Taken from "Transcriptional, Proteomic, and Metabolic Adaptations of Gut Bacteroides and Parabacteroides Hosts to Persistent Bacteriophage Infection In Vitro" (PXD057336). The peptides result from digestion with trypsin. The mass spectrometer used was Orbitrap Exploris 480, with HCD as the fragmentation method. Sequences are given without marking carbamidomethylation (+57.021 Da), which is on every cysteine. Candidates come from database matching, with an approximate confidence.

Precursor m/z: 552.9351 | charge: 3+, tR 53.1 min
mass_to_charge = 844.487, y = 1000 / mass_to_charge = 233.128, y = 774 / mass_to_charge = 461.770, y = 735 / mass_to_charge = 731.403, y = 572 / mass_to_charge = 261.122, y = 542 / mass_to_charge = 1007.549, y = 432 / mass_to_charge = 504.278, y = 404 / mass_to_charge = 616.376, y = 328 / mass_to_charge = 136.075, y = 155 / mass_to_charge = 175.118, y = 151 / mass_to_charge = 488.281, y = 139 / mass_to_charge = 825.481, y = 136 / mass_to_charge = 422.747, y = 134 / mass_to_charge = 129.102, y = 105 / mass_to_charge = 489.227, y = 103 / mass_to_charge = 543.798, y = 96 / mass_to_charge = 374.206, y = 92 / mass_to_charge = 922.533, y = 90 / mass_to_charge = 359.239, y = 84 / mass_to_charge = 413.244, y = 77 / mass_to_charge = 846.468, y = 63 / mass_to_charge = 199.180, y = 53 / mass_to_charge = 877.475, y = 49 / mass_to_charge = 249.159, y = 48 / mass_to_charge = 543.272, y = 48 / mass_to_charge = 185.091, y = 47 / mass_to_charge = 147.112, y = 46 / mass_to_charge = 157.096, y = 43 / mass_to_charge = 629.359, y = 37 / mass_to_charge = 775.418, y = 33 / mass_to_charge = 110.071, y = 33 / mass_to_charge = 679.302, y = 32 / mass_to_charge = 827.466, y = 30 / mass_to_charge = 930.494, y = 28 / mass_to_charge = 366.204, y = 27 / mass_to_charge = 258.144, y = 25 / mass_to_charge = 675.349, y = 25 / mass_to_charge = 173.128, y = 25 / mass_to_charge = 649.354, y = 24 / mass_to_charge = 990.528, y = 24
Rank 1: VSLSYM(ox)SSHPELYK, probability 60% or none of these, probability 40%
Precursor neutral mass: 1655.783 Da
Assignments:
mass_to_charge = 844.487, y = 1000, label = ? / mass_to_charge = 233.128, y = 774, label = ? / mass_to_charge = 461.770, y = 735, label = ? / mass_to_charge = 731.403, y = 572, label = ? / mass_to_charge = 261.122, y = 542, label = ? / mass_to_charge = 1007.549, y = 432, label = ? / mass_to_charge = 504.278, y = 404, label = ? / mass_to_charge = 616.376, y = 328, label = ? / mass_to_charge = 136.075, y = 155, label = imm(Y) / mass_to_charge = 175.118, y = 151, label = ? / mass_to_charge = 488.281, y = 139, label = ? / mass_to_charge = 825.481, y = 136, label = ? / mass_to_charge = 422.747, y = 134, label = ? / mass_to_charge = 129.102, y = 105, label = y1-18 / mass_to_charge = 489.227, y = 103, label = ? / mass_to_charge = 543.798, y = 96, label = ? / mass_to_charge = 374.206, y = 92, label = ? / mass_to_charge = 922.533, y = 90, label = ? / mass_to_charge = 359.239, y = 84, label = ? / mass_to_charge = 413.244, y = 77, label = ? / mass_to_charge = 846.468, y = 63, label = ? / mass_to_charge = 199.180, y = 53, label = ? / mass_to_charge = 877.475, y = 49, label = ? / mass_to_charge = 249.159, y = 48, label = ? / mass_to_charge = 543.272, y = 48, label = ? / mass_to_charge = 185.091, y = 47, label = ? / mass_to_charge = 147.112, y = 46, label = y1 / mass_to_charge = 157.096, y = 43, label = ? / mass_to_charge = 629.359, y = 37, label = ? / mass_to_charge = 775.418, y = 33, label = ? / mass_to_charge = 110.071, y = 33, label = imm(H) / mass_to_charge = 679.302, y = 32, label = y11^2 / mass_to_charge = 827.466, y = 30, label = ? / mass_to_charge = 930.494, y = 28, label = ? / mass_to_charge = 366.204, y = 27, label = ? / mass_to_charge = 258.144, y = 25, label = ? / mass_to_charge = 675.349, y = 25, label = ? / mass_to_charge = 173.128, y = 25, label = ? / mass_to_charge = 649.354, y = 24, label = y5 / mass_to_charge = 990.528, y = 24, label = ?